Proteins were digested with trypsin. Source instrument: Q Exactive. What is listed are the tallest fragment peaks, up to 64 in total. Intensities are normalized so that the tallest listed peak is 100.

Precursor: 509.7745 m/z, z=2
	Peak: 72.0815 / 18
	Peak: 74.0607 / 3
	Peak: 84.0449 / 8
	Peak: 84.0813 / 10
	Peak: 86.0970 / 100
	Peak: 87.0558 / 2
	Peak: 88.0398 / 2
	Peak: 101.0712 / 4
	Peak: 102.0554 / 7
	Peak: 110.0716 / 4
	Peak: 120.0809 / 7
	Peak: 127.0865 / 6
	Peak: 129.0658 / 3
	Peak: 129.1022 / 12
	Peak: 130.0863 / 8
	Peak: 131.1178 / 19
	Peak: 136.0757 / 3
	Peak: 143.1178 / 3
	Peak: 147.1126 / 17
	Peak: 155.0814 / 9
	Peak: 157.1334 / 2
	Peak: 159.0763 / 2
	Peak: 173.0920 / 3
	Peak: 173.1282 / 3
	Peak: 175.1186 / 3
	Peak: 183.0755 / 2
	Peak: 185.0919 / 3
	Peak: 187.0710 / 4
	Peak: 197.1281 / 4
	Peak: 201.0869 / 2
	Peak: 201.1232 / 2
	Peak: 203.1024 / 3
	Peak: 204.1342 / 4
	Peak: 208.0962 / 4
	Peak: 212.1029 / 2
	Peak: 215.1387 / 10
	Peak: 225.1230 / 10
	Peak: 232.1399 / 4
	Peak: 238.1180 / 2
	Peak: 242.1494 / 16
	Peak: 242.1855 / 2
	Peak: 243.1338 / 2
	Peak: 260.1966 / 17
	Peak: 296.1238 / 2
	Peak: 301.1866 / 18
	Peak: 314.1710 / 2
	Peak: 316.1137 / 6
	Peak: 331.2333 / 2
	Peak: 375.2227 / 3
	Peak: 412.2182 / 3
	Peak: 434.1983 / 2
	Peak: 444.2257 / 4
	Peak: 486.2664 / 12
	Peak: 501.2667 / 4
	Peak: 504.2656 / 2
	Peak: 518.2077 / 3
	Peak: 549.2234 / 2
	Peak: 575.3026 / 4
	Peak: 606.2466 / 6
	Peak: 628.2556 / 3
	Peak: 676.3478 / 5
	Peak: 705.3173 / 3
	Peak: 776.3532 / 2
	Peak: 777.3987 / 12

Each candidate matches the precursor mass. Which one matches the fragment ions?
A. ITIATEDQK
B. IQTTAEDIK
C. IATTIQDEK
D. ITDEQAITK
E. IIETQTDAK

B (IQTTAEDIK). Ion matches (b and y): 2 for A, 8 for B, 1 for C, 2 for D and 1 for E.

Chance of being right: 99%
Labelled peaks:
m/z 74.06: imm T
m/z 84.04: imm E-H2O
m/z 84.08: imm K-NH3
m/z 86.10: imm L/I
m/z 88.04: imm D
m/z 101.07: imm Q
m/z 102.06: imm E
m/z 129.10: y1-H2O
m/z 130.09: y1-NH3
m/z 147.11: y1
m/z 155.08: int. TA-H2O
m/z 173.09: int. TA
m/z 183.08: int. AE-H2O
m/z 185.09: int. TT-H2O
m/z 201.09: int. AE
m/z 203.10: int. TT
m/z 225.12: b2-NH3
m/z 242.15: b2
m/z 242.19: y2-H2O
m/z 260.20: y2
m/z 316.11: int. AED
m/z 375.22: y3
m/z 444.23: y8-H2O++
m/z 504.27: y4
m/z 575.30: y5
m/z 676.35: y6
m/z 777.40: y7